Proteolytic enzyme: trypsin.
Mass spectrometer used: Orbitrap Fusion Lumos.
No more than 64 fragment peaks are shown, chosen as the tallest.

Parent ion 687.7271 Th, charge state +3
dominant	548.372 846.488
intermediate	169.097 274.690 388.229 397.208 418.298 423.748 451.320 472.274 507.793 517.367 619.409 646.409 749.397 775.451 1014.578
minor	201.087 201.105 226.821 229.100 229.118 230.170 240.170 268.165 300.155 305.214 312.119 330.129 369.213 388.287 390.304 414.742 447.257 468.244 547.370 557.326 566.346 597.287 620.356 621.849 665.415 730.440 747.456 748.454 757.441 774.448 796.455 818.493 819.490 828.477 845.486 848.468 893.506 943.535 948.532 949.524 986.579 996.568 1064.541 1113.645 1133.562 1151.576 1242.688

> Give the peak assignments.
{"y2": 548.372, "b5": 846.488, "b4": 775.451, "b7": 1014.578, "y1": 451.320, "y3": 619.409, "int PAVE": 397.208, "y2²⁺": 274.690, "int AP": 169.097, "b1": 418.298, "b3": 646.409, "b2": 517.367, "b5-H2O": 828.477, "int PAV": 268.165, "y4": 748.454, "y5": 819.490, "int EA": 201.087, "b8": 1113.645, "int VE": 229.118, "a5": 818.493, "int PAVEA": 468.244, "whole tag": 305.214, "y6": 948.532, "int AVE": 300.155, "int EEA": 330.129, "a4": 747.456, "int EEA-H2O": 312.119, "int PAVEAE": 597.287, "b9": 1242.688, "y4-H2O": 730.440, "a1": 390.304, "b7-H2O": 996.568, "a7": 986.579, "b6": 943.535, "b4-H2O": 757.441}

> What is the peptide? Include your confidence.
#1 (+304.21)-LVEEAPAVEAEAPK(+304.21): 0.99

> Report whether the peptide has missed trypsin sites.
None were missed.